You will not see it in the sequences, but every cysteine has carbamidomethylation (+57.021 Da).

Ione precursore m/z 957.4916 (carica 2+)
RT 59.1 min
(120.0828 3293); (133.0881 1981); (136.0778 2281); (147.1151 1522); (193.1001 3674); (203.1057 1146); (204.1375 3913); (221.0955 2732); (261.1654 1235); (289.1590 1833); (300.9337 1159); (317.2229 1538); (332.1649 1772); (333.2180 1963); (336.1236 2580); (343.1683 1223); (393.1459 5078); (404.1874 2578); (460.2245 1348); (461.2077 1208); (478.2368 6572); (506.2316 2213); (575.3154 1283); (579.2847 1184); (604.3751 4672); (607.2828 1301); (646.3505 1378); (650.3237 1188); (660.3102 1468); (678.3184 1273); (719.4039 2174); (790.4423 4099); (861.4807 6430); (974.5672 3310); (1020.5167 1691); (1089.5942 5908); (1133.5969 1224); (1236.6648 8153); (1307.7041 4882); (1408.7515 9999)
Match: GYDGITAFDIAADGTLSVK (prob. 0.99)
Monoisotopic mass: 1912.9418 Da
Error: +14.0 ppm
Explained intensity: 77%
Bonds covered: 14 of 18
Measured neutral mass: 1912.969 Da
Order taken from the database: G1-Y2, G14-L16, S17-V18
Peak assignments:
- y1, 147.1151
- y3, 333.2180
- y6, 604.3751
- y7, 719.4039
- y8, 790.4423
- y9, 861.4807
- y10, 974.5672
- y11, 1089.5942
- y12, 1236.6648
- y13, 1307.7041
- y14, 1408.7515
- b2, 221.0955
- b3, 336.1236
- b4, 393.1459
- b5, 506.2316
- b6, 607.2828
- b7, 678.3184
- b7-H2O, 660.3102
- a2, 193.1001
- a5, 478.2368
- a6, 579.2847
- a7, 650.3237
- immonium F, 120.0828
- immonium Y, 136.0778
Likely co-fragmented peptide: TTFSTNELNM[Oxidation]LAEEIGK [z=2] - b2 203.1057, y2 204.1375, y3 317.2229, y5 575.3154, y6 646.3505, y9 1020.5167, y10 1133.5969

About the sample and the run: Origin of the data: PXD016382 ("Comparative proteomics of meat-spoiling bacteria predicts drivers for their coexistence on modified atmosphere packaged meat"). Cleaved with trypsin. Acquisition details: instrument Q Exactive HF-X, fragmentation HCD.